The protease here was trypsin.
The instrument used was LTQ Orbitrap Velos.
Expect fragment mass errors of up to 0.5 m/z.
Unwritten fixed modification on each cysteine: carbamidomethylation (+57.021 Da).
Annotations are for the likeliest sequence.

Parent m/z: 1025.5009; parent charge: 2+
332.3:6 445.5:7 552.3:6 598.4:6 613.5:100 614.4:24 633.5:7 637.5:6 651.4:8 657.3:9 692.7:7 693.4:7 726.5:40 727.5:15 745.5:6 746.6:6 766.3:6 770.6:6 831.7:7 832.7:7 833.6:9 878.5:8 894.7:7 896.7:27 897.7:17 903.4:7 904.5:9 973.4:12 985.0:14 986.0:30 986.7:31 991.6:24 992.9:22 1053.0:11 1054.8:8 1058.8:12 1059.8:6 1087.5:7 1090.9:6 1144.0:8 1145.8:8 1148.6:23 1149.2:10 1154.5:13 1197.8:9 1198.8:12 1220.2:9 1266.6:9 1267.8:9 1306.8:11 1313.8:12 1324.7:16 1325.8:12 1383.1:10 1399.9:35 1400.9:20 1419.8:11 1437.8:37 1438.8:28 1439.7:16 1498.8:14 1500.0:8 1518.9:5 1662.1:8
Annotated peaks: 332.3 -> y3+ +NAK | 445.5 -> y4+ +L | 613.5 -> y6+ +PA | 726.5 -> y7+ +I | 896.7 -> y9+ +GI | 1197.8 -> y11+ +WD | 657.3 -> y12++ +D | 1399.9 -> y13+ +S | 1498.8 -> y14+ +V | 1662.1 -> y15+ +Y | 831.7 -> y15++ | 552.3 -> b4+ | 651.4 -> b5+ +V | 1154.5 -> b9+ | 1324.7 -> b11+ +GI | 1437.8 -> b12+ +I | 878.5 -> y9-H2O+ | 633.5 -> b5-H2O+ | 1419.8 -> b12-H2O+ | 614.4 -> y6+ iso1 | 727.5 -> y7+ iso1 | 897.7 -> y9+ iso1 | 1325.8 -> b11+ iso1 | 1400.9 -> y13+ iso1 | 1438.8 -> b12+ iso1 | 1500.0 -> y14+ iso1
Potential peptides:
  CEVYVSDWDGIIPALNAK (99%)
Mods: only the fixed ones; Chemical formula: C92H140N22O29S; Precursor error: -0.2 ppm; Backbone bonds with an ion: 10 of 17; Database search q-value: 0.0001